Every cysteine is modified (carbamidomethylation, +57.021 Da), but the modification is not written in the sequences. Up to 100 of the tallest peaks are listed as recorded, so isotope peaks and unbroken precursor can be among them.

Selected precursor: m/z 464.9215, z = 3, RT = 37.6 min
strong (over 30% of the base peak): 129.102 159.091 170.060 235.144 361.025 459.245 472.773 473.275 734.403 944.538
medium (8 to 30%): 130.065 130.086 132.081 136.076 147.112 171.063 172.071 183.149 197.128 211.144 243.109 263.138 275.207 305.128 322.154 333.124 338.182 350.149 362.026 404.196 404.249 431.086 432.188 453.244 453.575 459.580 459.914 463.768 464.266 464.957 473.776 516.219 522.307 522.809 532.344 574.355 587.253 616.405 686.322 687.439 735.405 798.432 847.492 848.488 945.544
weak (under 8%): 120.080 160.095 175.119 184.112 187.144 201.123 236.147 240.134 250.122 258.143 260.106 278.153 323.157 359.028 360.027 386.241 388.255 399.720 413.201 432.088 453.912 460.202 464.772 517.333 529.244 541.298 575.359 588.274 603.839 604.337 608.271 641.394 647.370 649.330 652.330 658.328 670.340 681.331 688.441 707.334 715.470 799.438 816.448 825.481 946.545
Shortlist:
#1 WYVPLSDKEKK, probability 99%
PTMs: none
Molecular formula: C66H101N15O18
Explained intensity: 48%
Bond coverage: 10 of 10
Organism: Homo sapiens
Measured neutral mass: 1391.743 Da
Residues the ladder does not order: none
Fragment ions: [(147.112, "y1"), (275.207, "y2"), (404.249, "y3"), (532.344, "y4"), (647.370, "y5"), (734.403, "y6"), (847.492, "y7"), (944.538, "y8"), (472.773, "y8^2"), (522.307, "y9^2"), (603.839, "y10^2"), (350.149, "b2"), (129.102, "y1-H2O"), (130.086, "y1-NH3"), (386.241, "y3-H2O"), (322.154, "a2"), (459.245, "prec-NH3^3"), (413.201, "internal-PLSD"), (460.202, "internal-SDKE"), (473.275, "internal-YVPL"), (541.298, "internal-PLSDK"), (670.340, "internal-PLSDKE"), (136.076, "imm Y"), (159.091, "imm W"), (160.095, "imm W iso1"), (323.157, "a2 iso1"), (459.580, "prec-NH3^3 iso1"), (459.914, "prec-NH3^3 iso2"), (522.809, "y9^2 iso1"), (604.337, "y10^2 iso1"), (735.405, "y6 iso1"), (848.488, "y7 iso1"), (945.544, "y8 iso1"), (946.545, "y8 iso2")]

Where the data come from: Sample from Homo sapiens. Proteins were subjected to digestion with trypsin. Fragmentation = HCD.